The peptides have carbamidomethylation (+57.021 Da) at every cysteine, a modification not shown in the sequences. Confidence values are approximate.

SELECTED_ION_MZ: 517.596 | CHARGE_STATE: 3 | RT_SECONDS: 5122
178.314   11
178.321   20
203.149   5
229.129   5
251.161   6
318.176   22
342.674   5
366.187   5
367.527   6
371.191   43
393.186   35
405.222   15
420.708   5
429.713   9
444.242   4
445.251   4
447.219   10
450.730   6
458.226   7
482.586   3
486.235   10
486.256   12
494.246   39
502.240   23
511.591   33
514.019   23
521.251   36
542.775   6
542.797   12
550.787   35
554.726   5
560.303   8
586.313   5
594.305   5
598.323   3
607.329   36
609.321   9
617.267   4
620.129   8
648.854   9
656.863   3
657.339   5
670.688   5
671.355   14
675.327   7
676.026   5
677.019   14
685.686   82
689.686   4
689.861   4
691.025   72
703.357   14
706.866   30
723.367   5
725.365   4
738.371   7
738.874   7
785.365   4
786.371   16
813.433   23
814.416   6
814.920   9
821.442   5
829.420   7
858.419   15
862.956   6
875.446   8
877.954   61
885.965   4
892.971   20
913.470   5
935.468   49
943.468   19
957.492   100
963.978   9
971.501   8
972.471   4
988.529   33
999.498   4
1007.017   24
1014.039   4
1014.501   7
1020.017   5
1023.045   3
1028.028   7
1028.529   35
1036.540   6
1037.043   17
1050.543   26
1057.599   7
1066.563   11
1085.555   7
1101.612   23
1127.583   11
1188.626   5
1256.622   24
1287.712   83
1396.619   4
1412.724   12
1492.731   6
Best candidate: EAFHDLVNALERH
Chance of being right: 99%
Also possible: none in contention
Modifications: none
Matched intensity: 17%
Bond coverage: 10 of 12
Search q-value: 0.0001
Order taken from the database: A2-F3, L6-V7
Annotated peaks: 502.240: c(4) | 511.591: p-H2O³⁺ | 594.305: z(10)²⁺ | 607.329: y(5)-H2O | 609.321: z(5) | 617.267: c(5) | 703.357: z(12)²⁺ | 706.866: c(12)²⁺ | 723.367: z(6) | 829.420: c(7) | 943.468: c(8) | 1014.501: c(9) | 1050.543: z(9) | 1066.563: y(9) | 1127.583: c(10) | 1256.622: c(11) | 1412.724: c(12)

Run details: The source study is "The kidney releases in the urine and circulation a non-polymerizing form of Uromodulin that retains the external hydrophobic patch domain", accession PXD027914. The sample: organism: Homo sapiens; method: Orbitrap Fusion Lumos, trypsin digest, EThcD. Protease for the digest: trypsin. Dissociation method: EThcD.